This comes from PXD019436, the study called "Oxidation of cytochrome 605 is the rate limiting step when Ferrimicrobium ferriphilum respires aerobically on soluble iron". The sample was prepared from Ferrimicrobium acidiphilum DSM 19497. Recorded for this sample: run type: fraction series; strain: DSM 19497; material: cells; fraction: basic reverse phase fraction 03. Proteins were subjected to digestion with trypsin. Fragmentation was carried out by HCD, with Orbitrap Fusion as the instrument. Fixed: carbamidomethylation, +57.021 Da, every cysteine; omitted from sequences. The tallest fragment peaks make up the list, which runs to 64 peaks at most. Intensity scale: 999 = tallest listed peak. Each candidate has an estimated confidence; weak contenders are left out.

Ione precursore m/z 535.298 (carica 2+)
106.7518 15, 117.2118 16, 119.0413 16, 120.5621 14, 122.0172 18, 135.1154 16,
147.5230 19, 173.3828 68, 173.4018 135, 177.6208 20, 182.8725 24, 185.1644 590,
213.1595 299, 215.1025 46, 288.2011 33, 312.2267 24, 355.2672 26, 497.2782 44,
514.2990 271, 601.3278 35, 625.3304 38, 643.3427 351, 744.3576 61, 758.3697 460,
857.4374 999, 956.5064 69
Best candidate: LVVDEPERL - 0.99
PTMs: none
Formula: C47H80N12O16
Monoisotopic mass: 1068.5815 Da
Protein's organism: Ferrimicrobium acidiphilum
Measured neutral mass: 1068.581 Da
Cleavage: one end was not made by the enzyme
Identified fragments:
288.2011	y2
514.2990	y4
643.3427	y5
758.3697	y6
857.4374	y7
956.5064	y8
213.1595	b2
312.2267	b3
625.3304	y5-H2O
185.1644	a2
215.1025	internal-VD